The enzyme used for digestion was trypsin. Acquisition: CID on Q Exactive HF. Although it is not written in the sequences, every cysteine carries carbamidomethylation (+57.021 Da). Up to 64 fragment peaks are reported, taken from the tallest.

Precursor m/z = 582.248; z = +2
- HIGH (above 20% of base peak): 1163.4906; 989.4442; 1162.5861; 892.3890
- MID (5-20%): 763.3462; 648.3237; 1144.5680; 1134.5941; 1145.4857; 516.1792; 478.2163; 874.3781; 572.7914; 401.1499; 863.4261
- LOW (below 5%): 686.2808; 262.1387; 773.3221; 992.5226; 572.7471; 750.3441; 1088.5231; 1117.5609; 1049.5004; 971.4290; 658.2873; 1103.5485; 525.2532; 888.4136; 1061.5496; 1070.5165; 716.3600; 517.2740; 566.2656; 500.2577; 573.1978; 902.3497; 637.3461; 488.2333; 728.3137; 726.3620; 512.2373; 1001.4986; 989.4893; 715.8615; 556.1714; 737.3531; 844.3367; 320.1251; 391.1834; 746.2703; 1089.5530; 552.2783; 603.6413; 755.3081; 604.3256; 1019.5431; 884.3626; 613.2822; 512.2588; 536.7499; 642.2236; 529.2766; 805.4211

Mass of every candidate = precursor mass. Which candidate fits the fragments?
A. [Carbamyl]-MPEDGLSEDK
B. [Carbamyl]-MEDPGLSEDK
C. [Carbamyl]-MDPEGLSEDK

A, that is, [Carbamyl]-MPEDGLSEDK. Ion matches (b and y): 13 for A, 10 for B and 10 for C.

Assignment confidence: 85%
Fragment annotation: 262.14 [y(2)], 391.18 [y(3)], 401.15 [b(3)], 478.22 [y(4)], 512.24 [internal-PEDGL], 516.18 [b(4)], 573.20 [b(5)], 648.32 [y(6)], 658.29 [a(6)], 686.28 [b(6)], 755.31 [b(7)-H2O], 763.35 [y(7)], 773.32 [b(7)], 874.38 [y(8)-H2O], 884.36 [b(8)-H2O], 892.39 [y(8)], 902.35 [b(8)], 971.43 [y(9)-H2O], 989.44 [y(9)], 1163.49 [precursor]